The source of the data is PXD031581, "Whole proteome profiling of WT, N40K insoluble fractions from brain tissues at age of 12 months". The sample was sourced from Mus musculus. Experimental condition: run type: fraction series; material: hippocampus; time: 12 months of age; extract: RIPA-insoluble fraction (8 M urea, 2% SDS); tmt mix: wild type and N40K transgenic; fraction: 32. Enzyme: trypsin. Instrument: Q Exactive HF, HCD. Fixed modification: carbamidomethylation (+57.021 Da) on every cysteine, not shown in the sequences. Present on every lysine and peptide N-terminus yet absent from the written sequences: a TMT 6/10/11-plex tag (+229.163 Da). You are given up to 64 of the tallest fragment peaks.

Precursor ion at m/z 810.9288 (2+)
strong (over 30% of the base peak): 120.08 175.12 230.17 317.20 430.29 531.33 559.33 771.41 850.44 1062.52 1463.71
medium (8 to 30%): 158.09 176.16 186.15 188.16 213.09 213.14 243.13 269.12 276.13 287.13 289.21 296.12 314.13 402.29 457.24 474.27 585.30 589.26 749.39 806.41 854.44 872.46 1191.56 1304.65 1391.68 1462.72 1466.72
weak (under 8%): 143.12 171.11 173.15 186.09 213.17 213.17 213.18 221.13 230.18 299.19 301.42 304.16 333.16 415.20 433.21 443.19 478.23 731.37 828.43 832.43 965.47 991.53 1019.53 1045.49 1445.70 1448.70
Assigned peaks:
m/z 175.12: y1 +R
m/z 304.16: y2 +E
m/z 474.27: y4 +GL
m/z 749.39: y6 +FQ
m/z 850.44: y7 +T
m/z 965.47: y8 +D
m/z 1062.52: y9 +P
m/z 1191.56: y10 +E
m/z 1304.65: y11 +L
m/z 317.20: b1 +S
m/z 430.29: b2 +L
m/z 559.33: b3 +E
m/z 771.41: b5 +PD
m/z 872.46: b6 +T
m/z 1019.53: b7 +F
m/z 158.09: y1-NH3
m/z 287.13: y2-NH3
m/z 457.24: y4-NH3
m/z 585.30: y5-NH3
m/z 832.43: y7-H2O
m/z 1045.49: y9-NH3
m/z 854.44: b6-H2O
m/z 289.21: a1
m/z 402.29: a2
m/z 531.33: a3
m/z 991.53: a7
m/z 143.12: int. GL-CO
m/z 171.11: int. GL
m/z 186.09: int. QG
m/z 213.09: int. PD
m/z 243.13: int. LE
m/z 276.13: int. FQ
m/z 296.12: int. PDT-H2O
m/z 314.13: int. PDT
m/z 333.16: int. FQG
m/z 589.26: int. PDTFQ
m/z 120.08: immonium F
m/z 230.17: whole tag
Best hit: SLEPDTFQGLER (secure)
Calculated mass: 1619.8358 Da; Intensity explained: 80%; Cleavages seen: 10 of 11; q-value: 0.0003; Organism: Mus musculus; Measured neutral mass: 1619.843 Da; Order not shown by the fragments: G9-L10